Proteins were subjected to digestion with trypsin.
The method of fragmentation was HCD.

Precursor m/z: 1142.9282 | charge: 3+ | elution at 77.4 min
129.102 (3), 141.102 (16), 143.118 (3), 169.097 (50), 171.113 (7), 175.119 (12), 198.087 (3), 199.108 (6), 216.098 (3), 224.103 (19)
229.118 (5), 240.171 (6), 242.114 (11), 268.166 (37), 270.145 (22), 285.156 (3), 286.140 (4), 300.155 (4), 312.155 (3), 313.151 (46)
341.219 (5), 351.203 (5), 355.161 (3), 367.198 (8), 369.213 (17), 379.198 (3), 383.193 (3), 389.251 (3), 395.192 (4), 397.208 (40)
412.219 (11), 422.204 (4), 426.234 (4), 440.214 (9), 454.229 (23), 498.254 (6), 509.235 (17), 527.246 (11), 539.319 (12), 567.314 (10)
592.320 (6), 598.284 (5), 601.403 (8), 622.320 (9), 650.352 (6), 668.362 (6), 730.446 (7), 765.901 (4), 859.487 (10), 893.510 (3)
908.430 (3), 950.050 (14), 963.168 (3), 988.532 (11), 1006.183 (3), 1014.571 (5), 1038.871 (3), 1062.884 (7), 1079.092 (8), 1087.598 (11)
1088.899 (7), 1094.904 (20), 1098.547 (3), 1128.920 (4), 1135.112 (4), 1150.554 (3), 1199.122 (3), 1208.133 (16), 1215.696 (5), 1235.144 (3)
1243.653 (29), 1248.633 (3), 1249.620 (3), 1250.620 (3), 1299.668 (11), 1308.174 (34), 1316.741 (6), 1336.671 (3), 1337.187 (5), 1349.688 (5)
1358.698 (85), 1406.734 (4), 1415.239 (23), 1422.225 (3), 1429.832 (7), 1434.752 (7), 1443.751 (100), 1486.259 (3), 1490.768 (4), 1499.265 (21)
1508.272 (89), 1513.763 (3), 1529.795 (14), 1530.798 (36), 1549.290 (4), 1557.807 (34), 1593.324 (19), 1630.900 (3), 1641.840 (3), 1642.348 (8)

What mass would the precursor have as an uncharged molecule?
3425.763 Da = 3 × (m/z − 1.00728).

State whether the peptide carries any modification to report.
Yes, carbamylation on the N-terminus.

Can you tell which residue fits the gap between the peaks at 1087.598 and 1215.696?
With a residue mass of 128.095, lysine (K) matches the gap of 128.098.

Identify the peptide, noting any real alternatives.
(carb)-TPAVEGLTEAEEEELRAELTKVEEEIVTLR (99%)

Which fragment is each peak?
y25++ at 1443.751 | y26++ at 1508.272 | y23++ at 1358.698 | internal PA at 169.097 | b3 at 313.151 | internal PAVE at 397.208 | internal PAV at 268.166 | y22++ at 1308.174 | y27++ at 1557.807 | y21++ at 1243.653 | internal PAVEG at 454.229 | y24++ at 1415.239 | y26-H2O++ at 1499.265 | y29+++ at 1094.904 | b2-H2O at 224.103 | y28++ at 1593.324 | y20++ at 1208.133 | internal PA-CO at 141.102 | y16++ at 950.050 | y1 at 175.119 | y22-NH3++ at 1299.668 | b4 at 412.219 | y9 at 1087.598 | b2 at 242.114 | y8 at 988.532 | internal PAVEGL at 567.314 | y7 at 859.487 | y18++ at 1079.092 | y29++ isotope at 1642.348 | y5 at 601.403 | y25-H2O++ at 1434.752 | y6 at 730.446 | internal AV at 171.113 | y12 at 1429.832 | y11 at 1316.741 | y17++ at 1014.571 | internal VE at 229.118 | y10 at 1215.696 | b6 at 598.284 | y23-H2O++ at 1349.688 | internal VEG at 286.140 | y24-NH3++ at 1406.734 | y27-NH3++ at 1549.290 | internal AVE at 300.155 | a3 at 285.156 | y15++ at 893.510 | y20-H2O++ at 1199.122 | y29++ at 1641.840 | y21-NH3++ at 1235.144 | y3 at 389.251 | internal AV-CO at 143.118 | y27+++ at 1038.871